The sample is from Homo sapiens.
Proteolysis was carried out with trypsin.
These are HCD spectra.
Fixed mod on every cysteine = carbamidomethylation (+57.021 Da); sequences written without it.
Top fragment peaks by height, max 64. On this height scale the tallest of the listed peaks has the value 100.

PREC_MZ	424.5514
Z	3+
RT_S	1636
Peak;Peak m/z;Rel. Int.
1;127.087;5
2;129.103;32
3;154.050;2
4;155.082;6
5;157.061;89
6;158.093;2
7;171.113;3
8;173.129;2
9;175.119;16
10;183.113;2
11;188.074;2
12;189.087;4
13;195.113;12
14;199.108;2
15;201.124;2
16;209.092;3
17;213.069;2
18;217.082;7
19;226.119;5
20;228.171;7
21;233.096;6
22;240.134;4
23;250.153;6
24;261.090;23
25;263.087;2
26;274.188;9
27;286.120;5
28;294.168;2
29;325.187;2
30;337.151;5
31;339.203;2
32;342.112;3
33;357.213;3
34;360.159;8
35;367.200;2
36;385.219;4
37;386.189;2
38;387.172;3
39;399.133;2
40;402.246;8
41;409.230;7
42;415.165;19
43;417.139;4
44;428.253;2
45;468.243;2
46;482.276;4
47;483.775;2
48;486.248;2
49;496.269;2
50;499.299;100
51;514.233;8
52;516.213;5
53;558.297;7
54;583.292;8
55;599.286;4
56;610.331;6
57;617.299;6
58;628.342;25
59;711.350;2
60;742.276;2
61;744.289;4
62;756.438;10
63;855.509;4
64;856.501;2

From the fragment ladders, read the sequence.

The precursor appears at m/z 424.5514 with charge 3+; its neutral mass is 1270.632 Da.

y series from the C-terminal end, starting value H2O + H+ (19.018):
y1 175.119: +156.101 = R
y2 274.188: +99.069 = V
y3 402.246: +128.058 = Q
y4 499.299: +97.053 = P
y5 628.342: +129.043 = E
y6 756.438: +128.096 = K
y7 855.509: +99.071 = V
Going from the last y ion to the whole peptide (MH+): 416.13 = a gap (residues unknown)

From a start of one proton (1.007), the b ions read from the N-terminal end:
b ion 157.061: +156.054 = a gap (residues unknown)
b ion 516.213: +359.152 = a gap (residues unknown)

b 157.061 plus y 855.509 differs from the neutral mass plus two protons by 260.08 = possibly E + M

Partial sequence: <gap 156.054><gap 260.08>VKEPQVR.

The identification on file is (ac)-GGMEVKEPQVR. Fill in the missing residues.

(ac)-GG weighs 156.053, for the gap of 156.054.
ME weighs 260.083, for the gap of 260.08.
Calculated mass 1270.634 Da; observed 1270.632 Da.

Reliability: 99%
Matched peaks:
mz,ion
157.061,b2
158.093,y1-NH3
175.119,y1
226.119,internal-PQ
228.171,internal-VK
233.096,internal-ME-CO
250.153,y4²⁺
261.090,internal-ME
274.188,y2
325.187,internal-PQV
339.203,internal-EVK-H2O
357.213,internal-EVK
360.159,internal-MEV
385.219,y3-NH3
399.133,b4-H2O
402.246,y3
428.253,y7²⁺
482.276,y4-NH3
483.775,y8-H2O²⁺
499.299,y4
516.213,b5
558.297,y9²⁺
610.331,y5-H2O
628.342,y5
756.438,y6
855.509,y7